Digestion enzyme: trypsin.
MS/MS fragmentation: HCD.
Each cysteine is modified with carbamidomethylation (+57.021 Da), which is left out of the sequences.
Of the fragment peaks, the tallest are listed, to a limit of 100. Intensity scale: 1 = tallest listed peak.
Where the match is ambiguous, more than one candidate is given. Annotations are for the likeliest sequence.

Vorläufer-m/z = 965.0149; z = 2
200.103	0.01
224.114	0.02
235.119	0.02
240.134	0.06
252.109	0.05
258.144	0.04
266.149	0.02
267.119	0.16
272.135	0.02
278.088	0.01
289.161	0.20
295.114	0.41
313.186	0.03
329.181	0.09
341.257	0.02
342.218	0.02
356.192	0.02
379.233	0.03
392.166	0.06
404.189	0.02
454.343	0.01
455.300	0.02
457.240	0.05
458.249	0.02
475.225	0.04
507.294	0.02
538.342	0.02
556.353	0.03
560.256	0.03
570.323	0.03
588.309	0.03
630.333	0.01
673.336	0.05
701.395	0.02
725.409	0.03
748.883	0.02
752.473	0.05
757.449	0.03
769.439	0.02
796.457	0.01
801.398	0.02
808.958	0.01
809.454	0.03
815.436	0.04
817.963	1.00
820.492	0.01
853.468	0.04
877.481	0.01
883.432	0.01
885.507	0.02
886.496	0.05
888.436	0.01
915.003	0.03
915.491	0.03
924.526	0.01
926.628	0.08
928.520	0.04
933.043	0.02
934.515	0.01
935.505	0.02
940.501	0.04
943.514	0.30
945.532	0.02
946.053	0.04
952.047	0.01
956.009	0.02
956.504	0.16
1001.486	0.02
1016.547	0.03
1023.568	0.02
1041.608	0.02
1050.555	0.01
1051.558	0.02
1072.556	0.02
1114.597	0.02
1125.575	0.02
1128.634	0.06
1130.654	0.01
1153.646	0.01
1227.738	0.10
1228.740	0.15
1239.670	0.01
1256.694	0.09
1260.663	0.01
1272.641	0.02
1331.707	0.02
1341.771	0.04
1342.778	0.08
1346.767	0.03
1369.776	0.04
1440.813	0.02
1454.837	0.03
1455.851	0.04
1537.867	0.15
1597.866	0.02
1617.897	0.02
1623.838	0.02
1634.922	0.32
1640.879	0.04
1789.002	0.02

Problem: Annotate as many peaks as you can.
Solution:
289.161 y2 +NR
404.189 y3 +D
475.225 y4 +A
588.309 y5 +L
701.395 y6 +L
815.436 y7 +N
928.520 y8 +I
1041.608 y9 +L
1128.634 y10 +S
1256.694 y11 +Q
1369.776 y12 +I
1440.813 y13 +A
1537.867 y14 +P
769.439 y14(2+)
1634.922 y15 +P
817.963 y15(2+)
886.496 y16(2+) +H
915.003 y17(2+) +G
295.114 b3 +[Carbamyl]-GGH
392.166 b4 +P
560.256 b6 +PA
673.336 b7 +I
801.398 b8 +Q
888.436 b9 +S
1114.597 b11 +LI
1640.879 b16
272.135 y2-17
1239.670 y11-17
1617.897 y15-17
808.958 y15-18(2+)
809.454 y15-17(2+)
877.481 y16-18(2+)
1623.838 b16-17
267.119 a3
956.009 p-18(2+)
956.504 p-17(2+)
235.119 internal HP
266.149 internal PPA
313.186 internal AIQ
329.181 internal IQS
379.233 internal PPAI
507.294 internal PPAIQ

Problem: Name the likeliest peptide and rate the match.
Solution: [Carbamyl]-GGHPPAIQSLINLLADNR
ID confidence: almost certain, 99%

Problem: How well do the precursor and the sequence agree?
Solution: We calculate m/z 965.0187, so the error is -3.9 ppm.

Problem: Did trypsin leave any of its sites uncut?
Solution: Missed cleavages: none.

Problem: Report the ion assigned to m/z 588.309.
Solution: m/z 588.309, ion y5, the last 5 residues (LADNR), charge 1+.